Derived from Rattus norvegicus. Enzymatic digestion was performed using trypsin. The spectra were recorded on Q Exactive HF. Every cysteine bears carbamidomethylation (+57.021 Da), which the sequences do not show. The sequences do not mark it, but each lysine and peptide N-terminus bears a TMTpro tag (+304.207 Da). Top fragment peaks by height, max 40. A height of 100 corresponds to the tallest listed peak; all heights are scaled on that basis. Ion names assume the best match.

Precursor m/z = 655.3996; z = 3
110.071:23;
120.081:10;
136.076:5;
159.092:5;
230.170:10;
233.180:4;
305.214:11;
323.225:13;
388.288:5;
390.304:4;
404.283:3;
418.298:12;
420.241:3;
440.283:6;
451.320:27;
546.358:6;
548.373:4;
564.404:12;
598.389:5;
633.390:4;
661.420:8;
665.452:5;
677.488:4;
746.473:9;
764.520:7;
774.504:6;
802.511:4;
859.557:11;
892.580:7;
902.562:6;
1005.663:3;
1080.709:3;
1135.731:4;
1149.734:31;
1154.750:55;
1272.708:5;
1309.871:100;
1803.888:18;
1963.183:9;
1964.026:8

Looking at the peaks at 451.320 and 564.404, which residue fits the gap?
The peaks are 113.084 apart, matching leucine or isoleucine (L/I) with residue mass 113.084.

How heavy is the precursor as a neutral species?
Take the m/z, subtract 1.00728, multiply what remains by 3, and you get 1963.177 Da.

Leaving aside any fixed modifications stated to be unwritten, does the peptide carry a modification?
Yes. What should be reported: oxidation on M8.

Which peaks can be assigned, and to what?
{"451.320": "y1", "564.404": "y2", "665.452": "y3", "802.511": "y4", "404.283": "b1", "661.420": "b4", "774.504": "b5", "902.562": "b6", "110.071": "imm(H)", "305.214": "whole tag"}

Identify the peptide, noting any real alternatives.
VGTVLQLM[+15.9949]HTLK
Match probability: 99%

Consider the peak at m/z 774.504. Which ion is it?
m/z 774.504 corresponds to b5, i.e. the first 5 residues (VGTVL), charge 1+.